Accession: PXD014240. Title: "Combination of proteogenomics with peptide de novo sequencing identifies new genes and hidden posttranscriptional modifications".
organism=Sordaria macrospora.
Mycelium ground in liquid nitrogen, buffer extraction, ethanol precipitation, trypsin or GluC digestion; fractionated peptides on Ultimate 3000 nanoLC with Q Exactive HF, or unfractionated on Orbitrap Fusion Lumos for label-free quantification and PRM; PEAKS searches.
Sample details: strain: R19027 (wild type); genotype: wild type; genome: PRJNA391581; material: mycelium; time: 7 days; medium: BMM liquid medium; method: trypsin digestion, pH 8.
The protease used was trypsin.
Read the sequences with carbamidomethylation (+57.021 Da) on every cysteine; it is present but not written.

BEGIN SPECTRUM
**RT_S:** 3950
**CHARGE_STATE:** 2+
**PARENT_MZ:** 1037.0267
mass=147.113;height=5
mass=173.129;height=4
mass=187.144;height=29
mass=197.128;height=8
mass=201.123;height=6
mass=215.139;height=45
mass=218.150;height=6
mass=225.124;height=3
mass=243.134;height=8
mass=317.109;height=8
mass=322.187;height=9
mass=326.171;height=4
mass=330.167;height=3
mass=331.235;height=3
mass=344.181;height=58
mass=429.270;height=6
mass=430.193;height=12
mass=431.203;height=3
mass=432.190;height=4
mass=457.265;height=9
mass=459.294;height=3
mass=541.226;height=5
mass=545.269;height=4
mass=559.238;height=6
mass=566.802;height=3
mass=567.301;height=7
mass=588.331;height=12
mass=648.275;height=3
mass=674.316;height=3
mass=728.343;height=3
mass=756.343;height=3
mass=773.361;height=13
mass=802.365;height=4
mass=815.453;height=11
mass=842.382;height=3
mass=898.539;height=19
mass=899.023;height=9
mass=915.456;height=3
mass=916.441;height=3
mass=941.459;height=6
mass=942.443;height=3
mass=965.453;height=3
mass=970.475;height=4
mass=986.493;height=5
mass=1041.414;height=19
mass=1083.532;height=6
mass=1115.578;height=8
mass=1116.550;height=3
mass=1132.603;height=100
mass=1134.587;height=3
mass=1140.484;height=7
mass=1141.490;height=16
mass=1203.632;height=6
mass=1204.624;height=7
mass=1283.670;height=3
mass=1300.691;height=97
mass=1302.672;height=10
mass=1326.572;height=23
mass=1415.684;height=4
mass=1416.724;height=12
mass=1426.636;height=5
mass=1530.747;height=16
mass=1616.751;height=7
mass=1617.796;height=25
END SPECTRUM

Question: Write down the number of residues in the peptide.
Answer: Residue count: 19.

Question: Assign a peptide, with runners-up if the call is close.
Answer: TLEISNDPAPGYNIEQLAK
Confidence: 0.99

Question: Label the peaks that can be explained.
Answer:
147.113	y1
187.144	a2
197.128	b2-H2O
201.123	y2-NH3
215.139	b2
218.150	y2
225.124	internal LE-H2O
243.134	internal LE
317.109	internal SND
326.171	b3-H2O
330.167	internal EIS
331.235	y3
344.181	b3
429.270	a4
430.193	internal ISND
432.190	internal PGYN
457.265	b4
459.294	y4
545.269	internal PGYNI
566.802	y10²⁺
588.331	y5
674.316	internal PGYNIE
756.343	b7-NH3
773.361	b7
815.453	y7
941.459	b9
986.493	y18²⁺
1115.578	y10-NH3
1132.603	y10
1203.632	y11
1283.670	y12-NH3
1300.691	y12

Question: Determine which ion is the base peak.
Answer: The peak at m/z 1132.603 comes from y10, that is, the last 10 residues (PGYNIEQLAK), charge 1+.